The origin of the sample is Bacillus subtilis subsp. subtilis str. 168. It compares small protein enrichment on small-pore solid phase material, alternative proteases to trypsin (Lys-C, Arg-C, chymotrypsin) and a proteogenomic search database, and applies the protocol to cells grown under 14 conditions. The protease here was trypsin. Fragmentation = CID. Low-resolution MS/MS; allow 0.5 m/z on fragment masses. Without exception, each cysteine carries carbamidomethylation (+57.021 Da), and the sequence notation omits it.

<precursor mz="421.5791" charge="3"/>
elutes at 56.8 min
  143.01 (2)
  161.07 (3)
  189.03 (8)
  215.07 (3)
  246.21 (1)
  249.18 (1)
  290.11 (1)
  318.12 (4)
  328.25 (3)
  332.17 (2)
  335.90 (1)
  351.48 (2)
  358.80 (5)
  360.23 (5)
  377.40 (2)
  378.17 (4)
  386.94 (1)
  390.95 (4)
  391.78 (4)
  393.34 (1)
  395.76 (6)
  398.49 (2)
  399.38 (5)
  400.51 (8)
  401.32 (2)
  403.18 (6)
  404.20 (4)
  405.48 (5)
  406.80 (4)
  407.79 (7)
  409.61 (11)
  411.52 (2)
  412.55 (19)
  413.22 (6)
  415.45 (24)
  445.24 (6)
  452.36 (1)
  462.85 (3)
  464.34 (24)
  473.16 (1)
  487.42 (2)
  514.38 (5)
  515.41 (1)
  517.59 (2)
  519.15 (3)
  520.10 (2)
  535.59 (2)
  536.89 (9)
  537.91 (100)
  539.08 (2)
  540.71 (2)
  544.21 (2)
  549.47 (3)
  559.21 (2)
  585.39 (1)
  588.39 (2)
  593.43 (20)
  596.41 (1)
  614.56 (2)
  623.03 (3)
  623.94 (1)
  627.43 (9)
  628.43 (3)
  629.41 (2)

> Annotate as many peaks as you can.
445.24 -> y4, 407.79 -> y7²⁺, 464.34 -> y8²⁺, 537.91 -> y9²⁺, 588.39 -> y10²⁺, 189.03 -> b2, 360.23 -> b6²⁺, 409.61 -> b7²⁺, 318.12 -> b3-H2O, 161.07 -> a2

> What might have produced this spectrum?
STFLNRVIGQK - near certain, 99%

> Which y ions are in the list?
y4, y7, y8, y9 and y10.

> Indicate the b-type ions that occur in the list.
b2, b6 and b7.